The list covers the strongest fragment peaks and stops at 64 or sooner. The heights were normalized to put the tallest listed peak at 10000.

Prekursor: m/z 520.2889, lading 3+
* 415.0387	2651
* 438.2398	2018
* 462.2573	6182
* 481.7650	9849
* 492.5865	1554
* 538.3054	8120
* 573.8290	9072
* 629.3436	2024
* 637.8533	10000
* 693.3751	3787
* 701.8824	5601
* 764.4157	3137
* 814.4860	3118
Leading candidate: GVQQAISSAAAFRPR (prob. 90%)
PTMs: none | Molecular formula: C67H111N23O20 | Error: +4.7 ppm | Backbone bonds with an ion: 6 of 14 | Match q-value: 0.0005 | Order not shown by the fragments: G1-V2, S8-R15
Explained peaks:
y8^2+	438.2398
y9^2+	481.7650
y10^2+	538.3054
y11^2+	573.8290
y12^2+	637.8533
y13^2+	701.8824
y5-NH3	629.3436
y13-NH3^2+	693.3751

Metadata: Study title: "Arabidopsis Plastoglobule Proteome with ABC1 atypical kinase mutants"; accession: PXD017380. The sample analysed here came from Arabidopsis thaliana. Conditions of this sample: strain: Col-0; time: 2.5 weeks growth; medium: soil, 16 hour photoperiod. Proteolysis: trypsin. Instrument | Q Exactive.